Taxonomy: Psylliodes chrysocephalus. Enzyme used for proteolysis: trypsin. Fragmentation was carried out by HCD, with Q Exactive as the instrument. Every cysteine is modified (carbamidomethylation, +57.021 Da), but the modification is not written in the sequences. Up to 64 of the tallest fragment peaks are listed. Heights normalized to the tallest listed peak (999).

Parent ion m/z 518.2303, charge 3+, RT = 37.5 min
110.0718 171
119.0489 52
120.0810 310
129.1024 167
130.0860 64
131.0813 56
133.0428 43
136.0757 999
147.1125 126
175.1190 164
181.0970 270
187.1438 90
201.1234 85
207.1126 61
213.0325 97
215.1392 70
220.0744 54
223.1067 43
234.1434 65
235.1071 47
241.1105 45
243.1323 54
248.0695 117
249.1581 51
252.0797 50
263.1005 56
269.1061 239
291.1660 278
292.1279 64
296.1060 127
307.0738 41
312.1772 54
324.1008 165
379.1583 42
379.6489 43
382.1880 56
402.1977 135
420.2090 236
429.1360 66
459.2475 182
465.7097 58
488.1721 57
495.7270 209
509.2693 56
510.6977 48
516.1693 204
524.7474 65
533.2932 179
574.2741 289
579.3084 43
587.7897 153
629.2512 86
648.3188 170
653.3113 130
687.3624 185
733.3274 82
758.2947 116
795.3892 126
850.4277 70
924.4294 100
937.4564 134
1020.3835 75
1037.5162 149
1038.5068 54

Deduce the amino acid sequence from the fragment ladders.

Converting the precursor at m/z 518.2303 (3+) to neutral mass gives 1551.669 Da.

y series read C-terminus first; origin at water plus a proton (19.018):
y1 147.1125: +128.0947 = K
y2 234.1434: +87.0309 = S
y3 291.1660: +57.0226 = G
y4 420.2090: +129.0430 = E
y5 533.2932: +113.0842 = L/I
y6 648.3188: +115.0256 = D
y7 795.3892: +147.0704 = F
y8 924.4294: +129.0402 = E
y9 1037.5162: +113.0868 = L/I
Subtract the last y ion from the whole peptide (MH+): 515.16 = a gap, left open

b ions in order from the N-terminus, measured from a proton (1.007):
b2 248.0695: +247.0622 = a gap that could be C(+57.02) + S
b4 516.1693: +268.0998 = a gap that could be H + M
b5 629.2512: +113.0819 = L/I
b6 758.2947: +129.0435 = E
b8 1020.3835: +262.0888 = a gap that could be D + F, or M + M

These steps get as far as [gap 247.0622][gap 268.0998]LEFDLEGSK, leaving the gaps open. I and L are not distinguished.

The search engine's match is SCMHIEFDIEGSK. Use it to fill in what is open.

- SC[+57.0215]: calculated 247.063, observed 247.0622
- MH: calculated 268.099, observed 268.0998
Calculated mass 1551.670 Da; observed 1551.669 Da.

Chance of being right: 0.99
Labelled peaks:
* 147.1125 = y_1
* 234.1434 = y_2
* 291.1660 = y_3
* 420.2090 = y_4
* 533.2932 = y_5
* 648.3188 = y_6
* 795.3892 = y_7
* 924.4294 = y_8
* 1037.5162 = y_9
* 587.7897 = y_10^2
* 653.3113 = y_11^2
* 733.3274 = y_12^2
* 248.0695 = b_2
* 516.1693 = b_4
* 629.2512 = b_5
* 758.2947 = b_6
* 379.6489 = b_6^2
* 1020.3835 = b_8
* 510.6977 = b_8^2
* 129.1024 = y_1-H2O
* 130.0860 = y_1-NH3
* 402.1977 = y_4-H2O
* 220.0744 = a_2
* 488.1721 = a_4
* 215.1392 = internal-IE-CO
* 235.1071 = internal-FD-CO
* 241.1105 = internal-MH-CO
* 243.1323 = internal-IE
* 263.1005 = internal-FD
* 269.1061 = internal-MH
* 382.1880 = internal-MHI
* 429.1360 = internal-CMH
* 110.0718 = immonium H
* 120.0810 = immonium F
* 133.0428 = immonium C(cam)